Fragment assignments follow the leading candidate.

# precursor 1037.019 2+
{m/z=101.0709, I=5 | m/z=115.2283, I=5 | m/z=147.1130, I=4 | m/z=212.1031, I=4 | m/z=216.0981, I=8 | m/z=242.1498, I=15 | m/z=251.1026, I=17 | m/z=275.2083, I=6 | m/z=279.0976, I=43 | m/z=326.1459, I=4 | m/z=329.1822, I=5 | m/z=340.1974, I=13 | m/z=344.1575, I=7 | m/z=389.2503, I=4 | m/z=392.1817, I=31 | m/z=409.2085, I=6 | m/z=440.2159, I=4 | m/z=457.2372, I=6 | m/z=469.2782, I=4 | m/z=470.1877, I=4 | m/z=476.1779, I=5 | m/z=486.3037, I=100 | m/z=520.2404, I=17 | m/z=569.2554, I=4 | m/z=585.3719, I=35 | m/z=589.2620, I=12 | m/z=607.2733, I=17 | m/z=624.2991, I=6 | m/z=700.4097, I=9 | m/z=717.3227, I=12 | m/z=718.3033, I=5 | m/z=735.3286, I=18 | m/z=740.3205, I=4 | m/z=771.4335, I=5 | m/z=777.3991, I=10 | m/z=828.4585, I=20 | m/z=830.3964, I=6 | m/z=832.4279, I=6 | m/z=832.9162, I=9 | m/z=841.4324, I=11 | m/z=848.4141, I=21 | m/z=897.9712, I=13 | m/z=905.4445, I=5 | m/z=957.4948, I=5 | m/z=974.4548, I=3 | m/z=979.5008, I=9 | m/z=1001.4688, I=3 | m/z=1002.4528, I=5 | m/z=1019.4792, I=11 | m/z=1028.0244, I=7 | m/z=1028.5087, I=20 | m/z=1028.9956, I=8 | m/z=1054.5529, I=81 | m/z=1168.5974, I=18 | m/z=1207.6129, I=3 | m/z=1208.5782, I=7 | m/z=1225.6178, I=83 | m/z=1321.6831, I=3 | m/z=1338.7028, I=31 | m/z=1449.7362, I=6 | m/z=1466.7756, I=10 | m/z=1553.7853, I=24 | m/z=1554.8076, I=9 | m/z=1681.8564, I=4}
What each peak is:
* 486.3037 = y4
* 1225.6178 = y12
* 1054.5529 = y10
* 279.0976 = b2
* 585.3719 = y5
* 392.1817 = b3
* 1338.7028 = y13
* 1553.7853 = y15
* 848.4141 = b7
* 828.4585 = y8
* 1028.5087 = parent-NH3 2+
* 735.3286 = b6
* 1168.5974 = y11
* 607.2733 = b5
* 520.2404 = b4
* 251.1026 = a2
* 242.1498 = int(LQ)
* 340.1974 = int(PNK)
* 897.9712 = y17 2+
* 589.2620 = b5-H2O
* 717.3227 = b6-H2O
* 841.4324 = y16 2+
* 1019.4792 = b9
* 777.3991 = y15 2+
* 979.5008 = y18 2+
* 832.9162 = y16-NH3 2+
* 216.0981 = int(QS)
* 344.1575 = int(QSQ)
* 1449.7362 = y14-NH3
* 457.2372 = int(LQSQ)
* 275.2083 = y2
* 832.4279 = y16-H2O 2+
* 1002.4528 = b9-NH3
* 905.4445 = b8
* 957.4948 = y9
* 718.3033 = b6-NH3
* 771.4335 = y7
* 101.0709 = immonium Q
* 329.1822 = int(LQS)
* 326.1459 = int(QSQ-H2O)
* 1681.8564 = y16
* 470.1877 = int(PEGAD)
* 469.2782 = y4-NH3
* 569.2554 = int(PEGADV)
* 147.1130 = y1
* 212.1031 = int(NP)
* 389.2503 = y3
* 1001.4688 = b9-H2O
* 1207.6129 = y12-H2O
* 1321.6831 = y13-NH3
Proposed peptides:
  DYLQSQIGNPEGADVPNKK (confidence 99%)
Modifications: none; Elemental formula: C89H141N25O32; Calculated monoisotopic mass: 2072.0174 Da; Matched intensity: 90%; Bonds covered: 17 of 18; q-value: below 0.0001; Protein: Fructose-bisphosphate aldolase (Celly_0650, F0RB83); Residues: 305-323; Taxon: Cellulophaga lytica; Measured neutral mass: 2072.023 Da; Order taken from the database: A13-D14

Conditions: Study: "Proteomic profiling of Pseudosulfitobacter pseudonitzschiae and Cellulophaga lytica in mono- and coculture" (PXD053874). The study covers Cellulophaga lytica and Pseudosulfitobacter pseudonitzschiae. Experimental condition: material: cells from agar colonies; medium: RMAR agar (1.2% agar). Digestion enzyme: trypsin. Precursors were fragmented using HCD; instrument: Orbitrap Exploris 480.